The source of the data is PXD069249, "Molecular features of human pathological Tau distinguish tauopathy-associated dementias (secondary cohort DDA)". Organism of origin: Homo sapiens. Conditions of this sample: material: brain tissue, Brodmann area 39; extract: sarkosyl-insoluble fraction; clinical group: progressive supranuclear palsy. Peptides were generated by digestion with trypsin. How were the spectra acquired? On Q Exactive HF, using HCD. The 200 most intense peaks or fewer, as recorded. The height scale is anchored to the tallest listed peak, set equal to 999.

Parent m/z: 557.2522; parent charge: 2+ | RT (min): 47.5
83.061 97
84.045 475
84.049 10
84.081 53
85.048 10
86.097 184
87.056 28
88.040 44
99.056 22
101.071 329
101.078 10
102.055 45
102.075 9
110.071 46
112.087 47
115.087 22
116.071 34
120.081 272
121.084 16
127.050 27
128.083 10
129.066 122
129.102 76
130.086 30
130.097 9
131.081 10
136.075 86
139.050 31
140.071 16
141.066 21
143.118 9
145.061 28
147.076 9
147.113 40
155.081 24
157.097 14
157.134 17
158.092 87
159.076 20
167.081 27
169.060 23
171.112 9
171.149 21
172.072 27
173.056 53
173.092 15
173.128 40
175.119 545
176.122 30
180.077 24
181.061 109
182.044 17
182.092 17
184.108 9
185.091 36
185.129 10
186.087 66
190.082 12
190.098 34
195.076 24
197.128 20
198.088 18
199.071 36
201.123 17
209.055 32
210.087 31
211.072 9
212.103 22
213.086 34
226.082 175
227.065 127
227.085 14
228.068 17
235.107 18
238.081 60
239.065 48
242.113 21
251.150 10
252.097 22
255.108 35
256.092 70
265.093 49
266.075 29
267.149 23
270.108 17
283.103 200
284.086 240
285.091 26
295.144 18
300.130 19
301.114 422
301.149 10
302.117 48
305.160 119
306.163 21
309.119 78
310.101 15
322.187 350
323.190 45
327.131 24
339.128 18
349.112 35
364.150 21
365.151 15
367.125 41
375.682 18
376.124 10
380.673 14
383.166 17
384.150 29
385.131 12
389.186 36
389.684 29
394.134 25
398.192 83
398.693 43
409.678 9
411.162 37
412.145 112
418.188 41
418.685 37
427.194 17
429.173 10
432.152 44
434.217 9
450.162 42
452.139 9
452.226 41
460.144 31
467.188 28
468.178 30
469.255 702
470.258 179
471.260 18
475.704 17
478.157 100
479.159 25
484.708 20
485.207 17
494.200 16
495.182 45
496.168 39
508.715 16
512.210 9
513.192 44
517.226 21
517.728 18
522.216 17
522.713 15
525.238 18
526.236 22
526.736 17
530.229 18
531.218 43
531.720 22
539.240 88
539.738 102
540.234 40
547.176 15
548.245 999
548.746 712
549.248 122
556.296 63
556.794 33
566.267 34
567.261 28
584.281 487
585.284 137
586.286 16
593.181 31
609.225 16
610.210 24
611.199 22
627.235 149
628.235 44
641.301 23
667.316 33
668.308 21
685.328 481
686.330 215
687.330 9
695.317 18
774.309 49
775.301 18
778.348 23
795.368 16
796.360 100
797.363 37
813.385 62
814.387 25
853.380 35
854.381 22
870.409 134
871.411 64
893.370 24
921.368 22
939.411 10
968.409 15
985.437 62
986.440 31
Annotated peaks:
548.245 prec-H2O²⁺
548.746 prec-H2O²⁺ iso1
469.255 y3
175.119 y1
584.281 y4
685.328 y5
84.045 Q-NH3 immonium
301.114 b3
322.187 y2
101.071 a1
120.081 F immonium
284.086 b3-NH3
686.330 y5 iso1
283.103 b3-H2O
470.258 y3 iso1
226.082 b2-H2O
627.235 b6-H2O
585.284 y4 iso1
870.409 y7
227.065 b2-NH3
549.248 prec-H2O²⁺ iso2
305.160 y2-NH3
412.145 b4-NH3
796.360 y6-NH3
158.092 y1-NH3
398.192 y6-H2O²⁺
186.087 internal GQ
871.411 y7 iso1
985.437 y8
813.385 y6
173.056 internal N(deam)G
774.309 b7-H2O
302.117 b3 iso1
112.087 R-NH3 immonium
323.190 y2 iso1
513.192 b5-NH3
628.235 b6-H2O iso1
88.040 D immonium
398.693 y6-H2O²⁺ iso1
452.226 y3-NH3
797.363 y6-NH3 iso1
411.162 b4-H2O
853.380 y7-NH3
566.267 y4-H2O
667.316 y5-H2O
986.440 y8 iso1
176.122 y1 iso1
145.061 internal N(deam)G-CO
285.091 b3-NH3 iso1
814.387 y6 iso1
267.149 internal FF-CO
921.368 b8-H2O
854.381 y7-NH3 iso1
668.308 y5-NH3
364.150 internal TDF
306.163 y2-NH3 iso1
484.708 y8-NH3²⁺
471.260 y3 iso2
295.144 internal FF
485.207 y8-NH3²⁺ iso1
427.194 y7-NH3²⁺
228.068 b2-NH3 iso1
121.084 F immonium iso1
586.286 y4 iso2
968.409 y8-NH3
227.085 b2-H2O iso1
85.048 Q-NH3 immonium iso1
429.173 b4
102.075 a1 iso1
512.210 b5-H2O
687.330 y5 iso2
Candidate: QN(deam)GQTDFFR
Chance of being right: 0.99
Mods: deamidation on N2
Error: +1.0 ppm
Matched intensity: 70%
From protein: Tenascin-R (TNR, Q92752)
Organism: Homo sapiens
Precursor neutral mass: 1112.490 Da